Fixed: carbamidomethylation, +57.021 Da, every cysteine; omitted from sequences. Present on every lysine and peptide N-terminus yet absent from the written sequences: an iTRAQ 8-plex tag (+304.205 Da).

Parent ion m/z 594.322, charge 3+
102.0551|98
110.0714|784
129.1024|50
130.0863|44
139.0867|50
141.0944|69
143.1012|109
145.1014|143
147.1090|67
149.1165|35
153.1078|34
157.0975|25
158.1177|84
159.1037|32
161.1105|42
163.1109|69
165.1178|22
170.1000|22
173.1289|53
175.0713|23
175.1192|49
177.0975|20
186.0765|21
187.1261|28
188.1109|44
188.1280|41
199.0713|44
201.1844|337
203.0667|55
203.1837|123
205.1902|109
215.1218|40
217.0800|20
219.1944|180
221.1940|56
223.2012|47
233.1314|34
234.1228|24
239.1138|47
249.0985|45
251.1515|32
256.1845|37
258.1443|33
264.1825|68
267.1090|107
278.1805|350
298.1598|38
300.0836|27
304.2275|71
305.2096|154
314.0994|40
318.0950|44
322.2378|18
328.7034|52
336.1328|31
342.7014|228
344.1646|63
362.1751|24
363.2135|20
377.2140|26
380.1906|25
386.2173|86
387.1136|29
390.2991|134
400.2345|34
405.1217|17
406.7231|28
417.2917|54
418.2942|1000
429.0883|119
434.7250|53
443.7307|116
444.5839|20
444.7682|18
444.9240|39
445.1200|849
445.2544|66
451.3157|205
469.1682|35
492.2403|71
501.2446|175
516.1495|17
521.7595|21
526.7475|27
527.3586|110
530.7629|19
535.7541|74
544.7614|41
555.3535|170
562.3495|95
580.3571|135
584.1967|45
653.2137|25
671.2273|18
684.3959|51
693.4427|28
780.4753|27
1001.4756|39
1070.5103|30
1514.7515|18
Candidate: LHESDDSLEK
Conf.: 99%
Mods: only the fixed ones
Explained intensity: 54%
Cleavages seen: 9 of 9
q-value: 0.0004
Neutral mass: 1779.944 Da
Ion assignments: 102.0551: immonium E, 110.0714: immonium H, 175.0713: internal SD-CO, 199.0713: internal ES-H2O, 203.0667: internal SD, 217.0800: internal ES, 239.1138: internal HE-CO, 249.0985: internal HE-H2O, 267.1090: internal HE, 278.1805: b2^2+, 300.0836: internal SDD-H2O, 305.2096: tag ion, 318.0950: internal SDD, 342.7014: b3^2+, 377.2140: b4-H2O^2+, 386.2173: b4^2+, 390.2991: a1, 405.1217: internal SDDS, 418.2942: b1, 434.7250: b5-H2O^2+, 443.7307: b5^2+, 451.3157: y1, 469.1682: internal HESD, 492.2403: b6-H2O^2+, 501.2446: b6^2+, 527.3586: a2, 535.7541: b7-H2O^2+, 544.7614: b7^2+, 555.3535: b2, 562.3495: y2-H2O, 580.3571: y2, 684.3959: b3, 693.4427: y3, 780.4753: y4, 1001.4756: b6, 1070.5103: b7-H2O

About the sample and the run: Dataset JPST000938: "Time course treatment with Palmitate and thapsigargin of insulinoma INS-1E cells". Derived from Rattus rattus. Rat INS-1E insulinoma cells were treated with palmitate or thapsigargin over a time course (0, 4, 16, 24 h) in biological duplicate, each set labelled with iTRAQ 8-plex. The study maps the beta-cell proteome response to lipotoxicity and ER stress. The protease used was trypsin. The instrument was LTQ Orbitrap Velos, and the fragmentation method was HCD.